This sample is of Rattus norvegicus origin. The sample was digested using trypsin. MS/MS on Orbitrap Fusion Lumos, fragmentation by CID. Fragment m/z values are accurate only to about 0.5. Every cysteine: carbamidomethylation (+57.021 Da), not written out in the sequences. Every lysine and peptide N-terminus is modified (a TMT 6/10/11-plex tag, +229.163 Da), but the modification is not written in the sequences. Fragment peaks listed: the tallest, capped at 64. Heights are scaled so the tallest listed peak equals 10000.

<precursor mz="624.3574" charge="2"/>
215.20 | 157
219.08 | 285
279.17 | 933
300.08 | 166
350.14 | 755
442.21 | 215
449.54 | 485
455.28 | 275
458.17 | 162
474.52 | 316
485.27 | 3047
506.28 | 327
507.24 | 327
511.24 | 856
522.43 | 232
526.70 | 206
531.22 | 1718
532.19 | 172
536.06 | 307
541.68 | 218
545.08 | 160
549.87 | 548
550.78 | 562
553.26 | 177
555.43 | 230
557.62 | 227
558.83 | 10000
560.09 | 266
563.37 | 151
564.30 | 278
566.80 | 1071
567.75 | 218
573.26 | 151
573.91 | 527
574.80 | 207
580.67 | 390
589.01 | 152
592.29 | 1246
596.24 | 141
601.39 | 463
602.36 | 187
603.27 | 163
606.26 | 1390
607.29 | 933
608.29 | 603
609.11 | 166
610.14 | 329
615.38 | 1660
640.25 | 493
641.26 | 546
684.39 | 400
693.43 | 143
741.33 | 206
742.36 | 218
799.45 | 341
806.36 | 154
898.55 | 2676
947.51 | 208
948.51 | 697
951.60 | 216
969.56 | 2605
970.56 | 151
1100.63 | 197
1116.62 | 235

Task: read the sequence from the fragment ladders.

Precursor: m/z 624.3574; charge: 2+; neutral mass: 1246.700 Da.

y series, C-terminal end first, starting from the mass of water plus a proton (19.018):
y2 279.17: +260.15 = a gap that could be E + M, or F + L/I, or L/I + M(+15.99), or P + Y
y3 350.14: +70.97 = A
y5 564.30: +214.16 = a gap that could be D + V, or L/I + T
Remaining mass between the last y ion and MH+: 683.41 = a gap that could be K(+229.16) + P, after taking off the terminal +229.16

With a proton (1.007) as the starting point, the b ladder from the N-terminus reads:
b2 442.21: +441.20 = a gap that could be D + P, or L/I + V, after taking off the terminal +229.16
b3 555.43: +113.22 = L/I
b4 684.39: +128.96 = E
b5 799.45: +115.06 = D
b6 898.55: +99.10 = V
b7 969.56: +71.01 = A
b8 1116.62: +147.06 = a gap consistent with F, or M(+15.99)
Whole peptide (MH+, less water) minus the last b ion: 113.08 = L/I

These singly charged ions give only part of the sequence: (441.20 Da)LEDVA(147.06 Da)L. I and L are not distinguished.

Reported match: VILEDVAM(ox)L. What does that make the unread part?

The gap of 441.20 is (tmt)-VI, calculated 441.315.
The gap of 147.06 is M(ox), calculated 147.035.
Calculated mass 1246.705 Da; observed 1246.700 Da.

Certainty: confident
Fragment annotation: {"279.17": "y2", "350.14": "y3", "442.21": "b2", "555.43": "b3", "564.30": "y5", "615.38": "p-H2O(2+)", "684.39": "b4", "799.45": "b5", "898.55": "b6", "951.60": "b7-H2O", "969.56": "b7", "970.56": "b7 iso1", "1116.62": "b8"}